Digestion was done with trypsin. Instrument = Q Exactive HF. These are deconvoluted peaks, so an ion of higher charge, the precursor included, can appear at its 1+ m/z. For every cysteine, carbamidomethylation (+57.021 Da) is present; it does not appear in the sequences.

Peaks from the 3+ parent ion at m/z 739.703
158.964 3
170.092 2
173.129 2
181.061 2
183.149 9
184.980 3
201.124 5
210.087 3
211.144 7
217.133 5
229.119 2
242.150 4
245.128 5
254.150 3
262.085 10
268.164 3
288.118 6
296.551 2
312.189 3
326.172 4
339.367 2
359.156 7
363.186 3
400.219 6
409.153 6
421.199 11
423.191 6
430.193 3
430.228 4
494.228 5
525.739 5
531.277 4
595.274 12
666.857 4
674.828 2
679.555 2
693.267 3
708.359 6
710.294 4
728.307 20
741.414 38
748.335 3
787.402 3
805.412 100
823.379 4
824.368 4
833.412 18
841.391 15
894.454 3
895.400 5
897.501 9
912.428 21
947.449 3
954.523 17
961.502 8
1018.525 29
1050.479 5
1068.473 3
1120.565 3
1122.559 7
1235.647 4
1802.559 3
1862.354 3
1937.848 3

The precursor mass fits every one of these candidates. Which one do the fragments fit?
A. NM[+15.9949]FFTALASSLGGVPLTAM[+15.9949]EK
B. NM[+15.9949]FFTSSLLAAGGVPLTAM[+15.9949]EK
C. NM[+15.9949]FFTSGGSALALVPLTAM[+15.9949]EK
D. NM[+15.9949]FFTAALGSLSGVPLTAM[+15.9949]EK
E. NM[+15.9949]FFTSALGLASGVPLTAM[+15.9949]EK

NM[+15.9949]FFTALASSLGGVPLTAM[+15.9949]EK, listed as A. Count of matched b and y ions: 12 for A, 9 for B, 7 for C, 10 for D and 8 for E.

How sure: almost certain
Identified fragments: 423.191 y3, 494.228 y4, 595.274 y5, 708.359 y6, 805.412 y7, 961.502 y9, 1018.525 y10, 262.085 b2, 409.153 b3, 728.307 b6, 841.391 b7, 912.428 b8, 430.228 y4-CH4SO, 531.277 y5-CH4SO, 741.414 y7-CH4SO, 787.402 y7-H2O, 897.501 y9-CH4SO, 954.523 y10-CH4SO, 710.294 b6-H2O, 823.379 b7-H2O, 824.368 b7-NH3, 895.400 b8-NH3, 1068.473 b10-H2O, 173.129 internal SL-CO, 183.149 internal PL-CO, 201.124 internal SL, 211.144 internal PL, 254.150 internal GVP, 312.189 internal PLT